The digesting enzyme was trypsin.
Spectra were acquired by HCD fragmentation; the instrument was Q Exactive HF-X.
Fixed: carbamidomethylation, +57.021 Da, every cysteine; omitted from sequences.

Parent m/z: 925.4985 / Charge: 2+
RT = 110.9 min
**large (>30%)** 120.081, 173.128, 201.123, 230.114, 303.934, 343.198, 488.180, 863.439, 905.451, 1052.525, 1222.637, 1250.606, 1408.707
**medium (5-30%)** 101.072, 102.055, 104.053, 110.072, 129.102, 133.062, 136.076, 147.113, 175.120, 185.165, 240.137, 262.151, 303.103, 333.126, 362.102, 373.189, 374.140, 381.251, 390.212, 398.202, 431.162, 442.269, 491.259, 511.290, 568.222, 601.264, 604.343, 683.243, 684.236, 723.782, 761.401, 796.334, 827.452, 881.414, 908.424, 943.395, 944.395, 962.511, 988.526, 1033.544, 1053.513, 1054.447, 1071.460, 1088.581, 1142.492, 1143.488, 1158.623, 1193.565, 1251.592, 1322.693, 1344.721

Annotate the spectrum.
101.07 imm(Q) | 104.05 imm(M) | 120.08 imm(F) | 129.10 y1-H2O | 147.11 y1 | 230.11 b2 | 343.20 b3 | 442.27 b4 | 511.29 b5-H2O | 761.40 y6 | 905.45 y8 | 988.53 y9-CH4SO | 1052.53 y9 | 1222.64 y11 | 1408.71 y13

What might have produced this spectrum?
TQLVSVGIFGSPWM(ox)ALK
Estimated confidence: 99%
Not ruled out: none close
Probable second peptide in the scan: TVMDDFAQFLDTCCK, 2+, precursor 925.89. Ions: 201.12 b2 | 568.22 y4 | 796.33 y6 | 1071.46 y8 | 1142.49 y9